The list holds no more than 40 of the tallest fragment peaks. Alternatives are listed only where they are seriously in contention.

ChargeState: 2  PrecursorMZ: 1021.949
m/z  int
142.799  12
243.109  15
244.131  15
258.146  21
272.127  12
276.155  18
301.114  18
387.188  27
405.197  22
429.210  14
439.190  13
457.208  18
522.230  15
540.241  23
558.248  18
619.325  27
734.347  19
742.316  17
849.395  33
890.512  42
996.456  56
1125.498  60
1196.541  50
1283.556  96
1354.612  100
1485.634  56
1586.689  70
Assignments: 276.16: y2 +EK; 405.20: y3 +E; 619.33: y5 +TI; 734.35: y6 +D; 849.40: y7 +D; 996.46: y8 +F; 1125.50: y9 +E; 1196.54: y10 +A; 1283.56: y11 +S; 1354.61: y12 +A; 1485.63: y13 +M; 1586.69: y14 +T; 272.13: b3 +DGV; 457.21: b6 +GGA; 558.25: b7 +T; 258.15: y2-H2O; 387.19: y3-H2O; 439.19: b6-H2O; 540.24: b7-H2O; 742.32: b9-H2O; 244.13: a3; 429.21: a6
First choice: DGVGGATMASAEFDDTIEEK 0.99
Mods: none
Formula: C84H131N21O36S
Calculated monoisotopic mass: 2041.8786 Da
Explained intensity: 89%
Cleavages seen: 13 of 19
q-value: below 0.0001
Protein's organism: Paracoccus denitrificans
Observed mass: 2041.883 Da
Residues the ladder does not order: D1-V3, G4-A6, T16-I17, E19-K20

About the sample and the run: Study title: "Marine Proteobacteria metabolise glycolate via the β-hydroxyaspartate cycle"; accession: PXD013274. Sample from Paracoccus denitrificans PD1222. Proteolytic enzyme: trypsin. MS instrument: Q Exactive.